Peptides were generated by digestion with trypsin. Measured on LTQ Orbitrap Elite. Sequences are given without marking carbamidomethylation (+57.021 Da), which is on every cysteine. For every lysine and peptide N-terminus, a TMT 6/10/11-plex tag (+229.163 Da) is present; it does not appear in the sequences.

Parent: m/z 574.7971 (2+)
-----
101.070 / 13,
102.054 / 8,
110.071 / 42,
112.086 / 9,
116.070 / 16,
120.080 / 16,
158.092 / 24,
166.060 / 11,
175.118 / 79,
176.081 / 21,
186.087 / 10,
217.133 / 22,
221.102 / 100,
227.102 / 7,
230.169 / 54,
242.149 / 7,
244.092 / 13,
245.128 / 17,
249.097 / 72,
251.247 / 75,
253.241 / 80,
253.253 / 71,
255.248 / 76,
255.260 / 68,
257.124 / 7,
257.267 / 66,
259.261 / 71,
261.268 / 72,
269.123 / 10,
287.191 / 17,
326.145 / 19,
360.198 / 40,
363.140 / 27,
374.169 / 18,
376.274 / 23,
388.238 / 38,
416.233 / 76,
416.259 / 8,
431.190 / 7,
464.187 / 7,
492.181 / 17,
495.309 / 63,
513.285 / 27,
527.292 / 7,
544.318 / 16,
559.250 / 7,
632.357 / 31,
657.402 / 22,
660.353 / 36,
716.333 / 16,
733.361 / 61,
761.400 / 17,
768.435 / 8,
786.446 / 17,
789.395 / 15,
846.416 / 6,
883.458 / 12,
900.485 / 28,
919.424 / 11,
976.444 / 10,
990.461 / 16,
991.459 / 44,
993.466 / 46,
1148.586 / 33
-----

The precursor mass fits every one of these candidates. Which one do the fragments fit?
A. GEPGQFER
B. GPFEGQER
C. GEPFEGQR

Option C.

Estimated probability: 0.99
Fragment annotation: 101.070 [immonium Q]; 102.054 [immonium E]; 112.086 [immonium R-NH3]; 120.080 [immonium F]; 158.092 [y1-NH3]; 175.118 [y1]; 230.169 [whole tag]; 287.191 [b1]; 360.198 [y3]; 374.169 [int. EPF]; 388.238 [a2]; 416.233 [b2]; 431.190 [int. PFEG]; 513.285 [b3]; 559.250 [int. PFEGQ]; 632.357 [a4]; 660.353 [b4]; 716.333 [y6-NH3]; 733.361 [y6]; 761.400 [a5]; 789.395 [b5]; 846.416 [b6]; 1148.586 [parent]